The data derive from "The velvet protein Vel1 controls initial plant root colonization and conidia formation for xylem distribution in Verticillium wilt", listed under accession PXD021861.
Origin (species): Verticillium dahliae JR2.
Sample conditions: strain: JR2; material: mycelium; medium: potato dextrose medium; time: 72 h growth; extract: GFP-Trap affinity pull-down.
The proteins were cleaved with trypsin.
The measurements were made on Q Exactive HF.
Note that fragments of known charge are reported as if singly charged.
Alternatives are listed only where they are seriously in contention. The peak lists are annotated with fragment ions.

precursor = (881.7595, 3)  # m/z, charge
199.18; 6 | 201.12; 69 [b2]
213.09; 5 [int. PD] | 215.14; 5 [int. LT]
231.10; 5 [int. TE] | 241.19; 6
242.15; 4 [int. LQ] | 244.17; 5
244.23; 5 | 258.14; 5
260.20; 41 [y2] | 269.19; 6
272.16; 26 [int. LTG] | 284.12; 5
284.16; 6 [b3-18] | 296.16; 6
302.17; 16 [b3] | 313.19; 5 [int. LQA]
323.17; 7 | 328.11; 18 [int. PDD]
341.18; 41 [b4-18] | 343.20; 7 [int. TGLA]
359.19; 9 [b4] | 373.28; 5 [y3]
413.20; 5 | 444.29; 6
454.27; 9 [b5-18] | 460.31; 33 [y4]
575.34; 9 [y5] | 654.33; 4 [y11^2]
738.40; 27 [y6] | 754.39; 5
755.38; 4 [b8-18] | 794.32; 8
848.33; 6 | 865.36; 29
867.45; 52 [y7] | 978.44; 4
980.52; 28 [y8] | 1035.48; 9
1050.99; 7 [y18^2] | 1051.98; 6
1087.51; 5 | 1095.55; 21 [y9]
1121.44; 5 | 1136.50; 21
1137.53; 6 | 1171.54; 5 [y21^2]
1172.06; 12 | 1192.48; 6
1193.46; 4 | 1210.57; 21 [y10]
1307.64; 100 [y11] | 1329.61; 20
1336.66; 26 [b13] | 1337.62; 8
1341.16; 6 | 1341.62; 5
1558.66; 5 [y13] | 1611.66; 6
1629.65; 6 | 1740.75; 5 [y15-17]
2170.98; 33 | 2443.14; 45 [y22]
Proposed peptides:
  SLTGLATELQANDPDDIEYDSIIK with a sodium ion in place of a proton (+21.982 Da); the site is not settled, 0.90
Neutral mass: 2642.257 Da